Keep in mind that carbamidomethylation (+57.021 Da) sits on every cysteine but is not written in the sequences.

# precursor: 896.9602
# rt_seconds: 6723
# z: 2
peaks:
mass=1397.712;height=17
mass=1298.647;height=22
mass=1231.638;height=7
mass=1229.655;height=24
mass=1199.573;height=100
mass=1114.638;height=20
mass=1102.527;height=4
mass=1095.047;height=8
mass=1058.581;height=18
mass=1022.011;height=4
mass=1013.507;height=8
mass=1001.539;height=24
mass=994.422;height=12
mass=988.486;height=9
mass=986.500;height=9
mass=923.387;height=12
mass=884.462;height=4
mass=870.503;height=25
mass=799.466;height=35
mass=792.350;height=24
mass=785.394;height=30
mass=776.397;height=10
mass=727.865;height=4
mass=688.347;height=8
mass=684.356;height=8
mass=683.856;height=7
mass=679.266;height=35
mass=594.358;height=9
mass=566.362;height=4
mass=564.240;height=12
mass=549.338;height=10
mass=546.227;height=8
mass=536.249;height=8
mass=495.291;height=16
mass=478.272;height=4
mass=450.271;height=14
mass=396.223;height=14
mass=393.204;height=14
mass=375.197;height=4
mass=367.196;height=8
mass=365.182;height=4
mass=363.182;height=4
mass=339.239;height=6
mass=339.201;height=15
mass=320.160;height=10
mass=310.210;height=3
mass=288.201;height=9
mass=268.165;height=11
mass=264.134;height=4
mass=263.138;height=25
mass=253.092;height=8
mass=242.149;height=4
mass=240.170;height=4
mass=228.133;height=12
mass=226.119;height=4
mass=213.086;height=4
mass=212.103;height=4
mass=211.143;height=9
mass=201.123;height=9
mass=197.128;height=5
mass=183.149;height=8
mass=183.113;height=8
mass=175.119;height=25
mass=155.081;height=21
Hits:
#1 GPLQVVPNPDEVMEIR, 0.90
Molecular formula: C78H129N21O25S
Monoisotopic mass: 1791.9189 Da
Share of listed intensity explained: 35%
Backbone bonds with an ion: 10 of 15
Protein match: Isopentenyl-diphosphate Delta-isomerase (idi, Q5LWT6)
Protein positions: 121-136
Taxon: Ruegeria pomeroyi
Precursor neutral mass: 1791.906 Da
Fragment assignments: 175.119 (y1), 288.201 (y2), 776.397 (y6), 988.486 (y8), 1102.527 (y9), 1199.573 (y10), 1298.647 (y11), 1397.712 (y12), 155.081 (b2), 268.165 (b3), 396.223 (b4), 495.291 (b5), 594.358 (b6), 478.272 (b5-17), 240.170 (a3), 566.362 (a6), 339.201 (PLQ internal)

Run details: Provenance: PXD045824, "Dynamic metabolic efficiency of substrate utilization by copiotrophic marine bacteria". Organisms in this study: Alteromonas macleodii and Ruegeria pomeroyi DSS-3. Experimental condition: strain: DSS-3; material: cells; medium: acetate. Digestion was done with trypsin. Spectra from Orbitrap Fusion.